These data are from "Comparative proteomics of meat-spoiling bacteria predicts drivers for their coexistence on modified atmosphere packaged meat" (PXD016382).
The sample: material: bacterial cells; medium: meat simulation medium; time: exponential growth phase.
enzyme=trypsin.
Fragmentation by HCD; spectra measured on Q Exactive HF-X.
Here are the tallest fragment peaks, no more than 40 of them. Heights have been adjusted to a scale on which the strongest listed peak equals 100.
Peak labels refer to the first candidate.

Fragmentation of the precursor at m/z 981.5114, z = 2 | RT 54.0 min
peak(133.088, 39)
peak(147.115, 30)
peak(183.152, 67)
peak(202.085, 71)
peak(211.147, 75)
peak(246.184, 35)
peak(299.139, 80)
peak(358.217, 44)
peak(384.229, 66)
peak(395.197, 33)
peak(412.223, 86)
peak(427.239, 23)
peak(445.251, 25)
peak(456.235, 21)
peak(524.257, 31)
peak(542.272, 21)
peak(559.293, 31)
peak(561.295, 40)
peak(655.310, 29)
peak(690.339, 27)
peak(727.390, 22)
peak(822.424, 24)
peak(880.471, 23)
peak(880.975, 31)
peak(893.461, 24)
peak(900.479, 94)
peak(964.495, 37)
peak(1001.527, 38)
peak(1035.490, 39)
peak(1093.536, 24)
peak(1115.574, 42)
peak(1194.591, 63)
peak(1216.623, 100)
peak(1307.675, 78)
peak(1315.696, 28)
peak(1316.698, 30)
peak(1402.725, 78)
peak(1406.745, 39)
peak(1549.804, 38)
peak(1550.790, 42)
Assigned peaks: 1402.725 is b14 | 1307.675 is y12 | 1194.591 is y11 | 1406.745 is y13 | 964.495 is y9 | 445.251 is int MVIT | 893.461 is y8 | 1093.536 is y10 | 822.424 is y7 | 542.272 is y5-18
Assignment: AQGPAMVITEAAYVNDVGR, 0.90
Modified residues: none
Elemental formula: C84H136N24O28S
Theoretical neutral mass: 1960.9677 Da
Precursor mass error: +20.7 ppm
Intensity explained: 23%
Bond coverage: 8 of 18
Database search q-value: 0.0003
Order taken from the database: A1-M6, Y13-V14, N15-R19
Likely interfering peptide: SNPLFSVTNTPIEAEDVK, 2+, precursor 981.01. Ions: 147.115 is y1 | 202.085 is b2 | 246.184 is y2 | 299.139 is b3 | 412.223 is b4 | 559.293 is b5 | 561.295 is y5 | 690.339 is y6 | 900.479 is y8 | 1001.527 is y9 | 1115.574 is y10 | 1216.623 is y11 | 1315.696 is y12 | 1549.804 is y14